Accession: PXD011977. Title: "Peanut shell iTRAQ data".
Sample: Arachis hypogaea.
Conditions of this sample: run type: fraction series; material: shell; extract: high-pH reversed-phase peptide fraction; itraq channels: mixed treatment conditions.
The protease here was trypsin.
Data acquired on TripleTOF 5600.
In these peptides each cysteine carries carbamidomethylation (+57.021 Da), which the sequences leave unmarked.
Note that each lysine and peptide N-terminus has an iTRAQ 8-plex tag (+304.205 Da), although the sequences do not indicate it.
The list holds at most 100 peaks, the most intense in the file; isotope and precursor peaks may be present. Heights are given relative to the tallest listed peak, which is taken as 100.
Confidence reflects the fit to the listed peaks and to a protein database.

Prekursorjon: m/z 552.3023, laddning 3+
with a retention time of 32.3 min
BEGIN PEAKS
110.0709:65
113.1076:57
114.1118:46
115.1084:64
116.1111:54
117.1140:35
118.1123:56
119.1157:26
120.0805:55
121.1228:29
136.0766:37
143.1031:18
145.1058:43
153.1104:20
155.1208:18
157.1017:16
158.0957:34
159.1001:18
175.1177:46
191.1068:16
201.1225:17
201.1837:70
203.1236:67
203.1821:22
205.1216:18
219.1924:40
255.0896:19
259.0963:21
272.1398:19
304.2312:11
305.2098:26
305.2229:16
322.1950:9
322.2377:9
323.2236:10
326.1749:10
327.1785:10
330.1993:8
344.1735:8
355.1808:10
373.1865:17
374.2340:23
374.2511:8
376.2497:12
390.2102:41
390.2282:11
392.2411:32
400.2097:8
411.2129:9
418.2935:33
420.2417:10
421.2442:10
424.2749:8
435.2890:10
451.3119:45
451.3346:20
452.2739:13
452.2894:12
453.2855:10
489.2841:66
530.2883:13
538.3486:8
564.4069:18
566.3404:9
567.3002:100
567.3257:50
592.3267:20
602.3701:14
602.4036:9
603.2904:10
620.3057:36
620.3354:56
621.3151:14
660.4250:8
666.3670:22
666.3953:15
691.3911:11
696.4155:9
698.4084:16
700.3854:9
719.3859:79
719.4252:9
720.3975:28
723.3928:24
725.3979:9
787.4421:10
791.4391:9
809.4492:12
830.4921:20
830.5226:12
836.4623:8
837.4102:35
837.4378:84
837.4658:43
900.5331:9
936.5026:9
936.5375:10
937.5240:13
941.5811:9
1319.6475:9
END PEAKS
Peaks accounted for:
175.1177  y1 +R
390.2102  y4 +TGG
489.2841  y5 +V
620.3057  y6 +M
719.3859  y7 +V
452.2739  b1 +F
567.3002  b2 +D
666.3670  b3 +V
723.3928  b4 +G
837.4378  b5 +N
936.5026  b6 +V
272.1398  y3-NH3
373.1865  y4-NH3
603.2904  y6-NH3
424.2749  a1
305.2098  tag ion
113.1076  reporter ion
114.1118  reporter ion
115.1084  reporter ion
116.1111  reporter ion
117.1140  reporter ion
118.1123  reporter ion
119.1157  reporter ion
121.1228  reporter ion
Likeliest peptide: FDVGNVVMVTGGR, 0.99
Error: +2.1 ppm
Bonds covered: 10 of 12
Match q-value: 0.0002
Measured neutral mass: 1653.885 Da
Order taken from the database: T10-G12